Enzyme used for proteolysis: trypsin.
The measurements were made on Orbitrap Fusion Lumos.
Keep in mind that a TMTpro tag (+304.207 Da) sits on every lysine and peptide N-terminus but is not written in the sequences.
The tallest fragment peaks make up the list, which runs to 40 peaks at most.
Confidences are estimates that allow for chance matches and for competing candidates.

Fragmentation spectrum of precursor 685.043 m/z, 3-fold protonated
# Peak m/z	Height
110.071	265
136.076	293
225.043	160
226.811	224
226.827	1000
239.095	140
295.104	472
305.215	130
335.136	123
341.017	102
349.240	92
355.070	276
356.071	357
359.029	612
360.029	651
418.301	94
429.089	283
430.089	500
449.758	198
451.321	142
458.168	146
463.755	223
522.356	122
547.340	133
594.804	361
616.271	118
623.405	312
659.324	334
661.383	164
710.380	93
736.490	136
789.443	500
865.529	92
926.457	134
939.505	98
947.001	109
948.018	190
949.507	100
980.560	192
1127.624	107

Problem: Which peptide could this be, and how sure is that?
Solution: LENQHFDEITKA - 0.99

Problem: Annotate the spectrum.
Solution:
110.071 → Imm-H
305.215 → whole tag
418.301 → b1
463.755 → b5²⁺
522.356 → y2
547.340 → b2
594.804 → b7²⁺
623.405 → y3
659.324 → b8²⁺
661.383 → b3
736.490 → y4
789.443 → b4
865.529 → y5
980.560 → y6
1127.624 → y7